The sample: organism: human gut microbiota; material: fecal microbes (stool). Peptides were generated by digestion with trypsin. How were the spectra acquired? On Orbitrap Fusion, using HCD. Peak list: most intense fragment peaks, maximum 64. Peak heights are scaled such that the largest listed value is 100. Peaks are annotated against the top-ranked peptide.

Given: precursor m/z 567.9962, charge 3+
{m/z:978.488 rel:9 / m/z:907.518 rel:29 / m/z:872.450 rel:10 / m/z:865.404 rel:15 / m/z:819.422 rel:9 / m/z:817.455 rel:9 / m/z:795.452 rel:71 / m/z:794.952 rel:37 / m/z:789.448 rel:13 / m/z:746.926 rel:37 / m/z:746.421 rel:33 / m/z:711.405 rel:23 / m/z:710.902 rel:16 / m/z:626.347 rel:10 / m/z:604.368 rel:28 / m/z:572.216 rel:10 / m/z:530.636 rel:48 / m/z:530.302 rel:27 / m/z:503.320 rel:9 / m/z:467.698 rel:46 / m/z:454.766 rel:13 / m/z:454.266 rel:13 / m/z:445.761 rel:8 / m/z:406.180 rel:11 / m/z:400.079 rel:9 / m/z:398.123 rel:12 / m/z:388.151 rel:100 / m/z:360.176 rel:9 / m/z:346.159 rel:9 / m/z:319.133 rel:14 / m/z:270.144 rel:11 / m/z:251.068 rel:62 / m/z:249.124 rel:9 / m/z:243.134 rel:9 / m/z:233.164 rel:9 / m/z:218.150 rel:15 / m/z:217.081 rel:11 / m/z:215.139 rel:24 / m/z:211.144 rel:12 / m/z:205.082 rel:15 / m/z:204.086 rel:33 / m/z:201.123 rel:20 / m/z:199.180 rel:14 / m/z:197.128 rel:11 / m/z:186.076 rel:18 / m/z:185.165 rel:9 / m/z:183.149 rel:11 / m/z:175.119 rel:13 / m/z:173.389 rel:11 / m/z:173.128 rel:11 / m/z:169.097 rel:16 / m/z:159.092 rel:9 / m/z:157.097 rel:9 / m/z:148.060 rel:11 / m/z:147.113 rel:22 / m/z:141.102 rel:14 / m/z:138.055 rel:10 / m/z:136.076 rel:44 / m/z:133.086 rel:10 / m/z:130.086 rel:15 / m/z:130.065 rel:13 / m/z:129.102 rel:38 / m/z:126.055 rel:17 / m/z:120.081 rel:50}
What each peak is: none made
Leading candidate: no confident match
Precursor neutral mass: 1700.967 Da